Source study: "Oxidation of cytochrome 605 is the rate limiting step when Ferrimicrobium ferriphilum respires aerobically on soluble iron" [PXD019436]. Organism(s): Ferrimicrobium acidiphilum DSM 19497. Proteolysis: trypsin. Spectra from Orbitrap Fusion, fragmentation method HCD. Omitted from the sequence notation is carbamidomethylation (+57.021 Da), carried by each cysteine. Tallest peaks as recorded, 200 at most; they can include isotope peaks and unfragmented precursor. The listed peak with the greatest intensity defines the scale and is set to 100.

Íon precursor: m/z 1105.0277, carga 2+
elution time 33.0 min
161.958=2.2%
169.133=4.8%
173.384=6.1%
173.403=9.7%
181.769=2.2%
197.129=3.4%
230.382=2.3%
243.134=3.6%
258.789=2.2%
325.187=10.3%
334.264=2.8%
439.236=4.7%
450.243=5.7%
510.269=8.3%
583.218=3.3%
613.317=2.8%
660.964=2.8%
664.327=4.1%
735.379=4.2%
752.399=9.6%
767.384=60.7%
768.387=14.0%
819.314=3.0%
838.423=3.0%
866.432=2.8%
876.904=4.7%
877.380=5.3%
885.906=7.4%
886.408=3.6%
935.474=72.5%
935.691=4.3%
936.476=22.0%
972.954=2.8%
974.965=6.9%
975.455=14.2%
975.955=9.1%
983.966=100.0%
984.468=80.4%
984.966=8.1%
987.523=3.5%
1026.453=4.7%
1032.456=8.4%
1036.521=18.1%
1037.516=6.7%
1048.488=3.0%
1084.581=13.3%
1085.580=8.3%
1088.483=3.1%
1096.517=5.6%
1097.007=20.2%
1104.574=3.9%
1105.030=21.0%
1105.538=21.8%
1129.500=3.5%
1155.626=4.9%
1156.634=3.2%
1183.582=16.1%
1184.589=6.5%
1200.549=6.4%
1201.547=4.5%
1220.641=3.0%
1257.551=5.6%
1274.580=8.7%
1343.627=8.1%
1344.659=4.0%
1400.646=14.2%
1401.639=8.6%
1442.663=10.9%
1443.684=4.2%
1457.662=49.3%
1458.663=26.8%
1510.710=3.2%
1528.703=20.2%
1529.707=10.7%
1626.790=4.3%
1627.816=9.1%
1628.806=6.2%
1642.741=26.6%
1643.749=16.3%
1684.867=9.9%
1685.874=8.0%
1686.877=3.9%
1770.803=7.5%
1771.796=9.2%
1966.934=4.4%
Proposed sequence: LEPVQNAGGCFTPAPGYFQR, 99%
PTMs: only the fixed ones
Precursor mass error: -0.6 ppm
Bonds covered: 15 of 19
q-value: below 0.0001
Measured neutral mass: 2208.041 Da
Peptide ends: one end was not made by the enzyme
Assigned peaks:
internal PV-CO	169.133
internal PV	197.129
b2	243.134
internal PVQ	325.187
y3	450.243
internal PVQNA	510.269
y4	613.317
b6-NH3	664.327
b7-NH3	735.379
b7	752.399
y6	767.384
y6 isotope	768.387
y7	838.423
b9	866.432
y16-H2O^2	876.904
y16-NH3^2	877.380
y16^2	885.906
y16^2 isotope	886.408
y8	935.474
y8 isotope	936.476
y18-H2O^2	974.965
y18-NH3^2	975.455
y18-NH3^2 isotope	975.955
y18^2	983.966
y18^2 isotope	984.468
y18^2 2nd isotope	984.966
b10	1026.453
y9	1036.521
y9 isotope	1037.516
y19^2	1048.488
precursor-NH3^2	1096.517
precursor^2	1105.030
precursor^2 isotope	1105.538
y10	1183.582
y10 isotope	1184.589
b12-NH3	1257.551
b12	1274.580
y11	1343.627
y12	1400.646
y12 isotope	1401.639
b14	1442.663
y13	1457.662
y13 isotope	1458.663
y14-H2O	1510.710
y14	1528.703
y14 isotope	1529.707
y15	1642.741
y15 isotope	1643.749
y16	1770.803
y16 isotope	1771.796
y18	1966.934